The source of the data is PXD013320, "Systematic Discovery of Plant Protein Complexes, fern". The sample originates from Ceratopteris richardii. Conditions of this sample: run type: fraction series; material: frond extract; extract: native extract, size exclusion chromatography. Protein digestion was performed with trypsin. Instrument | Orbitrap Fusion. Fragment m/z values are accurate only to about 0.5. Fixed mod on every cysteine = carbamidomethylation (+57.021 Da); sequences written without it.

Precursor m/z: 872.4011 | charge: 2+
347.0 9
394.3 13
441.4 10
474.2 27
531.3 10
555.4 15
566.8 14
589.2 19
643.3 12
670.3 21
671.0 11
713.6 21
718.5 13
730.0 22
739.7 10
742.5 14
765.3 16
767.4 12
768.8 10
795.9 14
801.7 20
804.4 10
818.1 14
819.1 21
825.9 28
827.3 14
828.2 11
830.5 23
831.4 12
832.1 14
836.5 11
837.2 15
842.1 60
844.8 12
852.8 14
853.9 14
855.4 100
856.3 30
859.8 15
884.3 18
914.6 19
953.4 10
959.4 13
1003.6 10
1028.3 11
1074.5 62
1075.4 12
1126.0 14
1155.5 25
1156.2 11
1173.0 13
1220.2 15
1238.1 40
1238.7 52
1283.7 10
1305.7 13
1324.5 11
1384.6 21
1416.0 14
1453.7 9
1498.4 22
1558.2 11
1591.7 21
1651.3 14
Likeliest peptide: YDDLYDELQDLDVK
Confidence: 99%
Modified residues: none | Explained intensity: 22% | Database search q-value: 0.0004 | Protein: Complex III subunit VII (KP509_11G078500, A0A8T2TT28) | Position in protein: 35-48
Matched peaks: 394.3 is b3+ | 474.2 is y4+ | 589.2 is y5+ | 670.3 is b5+ | 767.4 is b6-H2O+ | 830.5 is y7+ | 831.4 is y7+ 13C | 959.4 is y8+ | 1074.5 is y9+ | 1075.4 is y9+ 13C | 1155.5 is b9+ | 1498.4 is b12+